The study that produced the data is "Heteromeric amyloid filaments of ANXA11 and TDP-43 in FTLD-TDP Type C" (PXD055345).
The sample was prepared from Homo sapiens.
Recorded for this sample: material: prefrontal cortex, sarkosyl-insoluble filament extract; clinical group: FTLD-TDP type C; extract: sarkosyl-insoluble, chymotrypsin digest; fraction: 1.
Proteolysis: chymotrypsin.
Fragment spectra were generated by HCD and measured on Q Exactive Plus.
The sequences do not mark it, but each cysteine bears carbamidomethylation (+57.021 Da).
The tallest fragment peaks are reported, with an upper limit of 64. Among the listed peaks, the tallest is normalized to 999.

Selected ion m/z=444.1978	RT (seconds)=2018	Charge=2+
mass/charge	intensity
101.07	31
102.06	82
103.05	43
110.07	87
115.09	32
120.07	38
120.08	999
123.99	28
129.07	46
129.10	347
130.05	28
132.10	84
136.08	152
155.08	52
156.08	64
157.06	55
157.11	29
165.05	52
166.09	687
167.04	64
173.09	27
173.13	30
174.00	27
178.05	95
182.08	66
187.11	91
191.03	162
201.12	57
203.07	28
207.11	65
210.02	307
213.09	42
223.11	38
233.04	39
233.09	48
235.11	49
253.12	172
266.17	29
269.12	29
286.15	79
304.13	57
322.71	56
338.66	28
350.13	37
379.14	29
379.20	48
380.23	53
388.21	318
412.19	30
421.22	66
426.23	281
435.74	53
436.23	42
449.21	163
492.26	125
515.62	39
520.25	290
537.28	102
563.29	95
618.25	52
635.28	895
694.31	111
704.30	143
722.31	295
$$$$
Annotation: 166.09 (y1), 253.12 (y2), 286.15 (b2), 449.21 (b3), 520.25 (b4), 635.28 (b5), 722.31 (b6), 235.11 (y2-H2O), 350.13 (y3-H2O), 269.12 (b2-NH3), 618.25 (b5-NH3), 704.30 (b6-H2O), 421.22 (a3), 492.26 (a4), 694.31 (a6), 203.07 (DS internal), 102.06 (immonium E), 120.08 (immonium F), 136.08 (immonium Y)
First choice: REYADSF
Assignment confidence: 99%
Competing matches: none
Modified residues: none
Share of listed intensity explained: 56%
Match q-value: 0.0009
Precursor neutral mass: 886.381 Da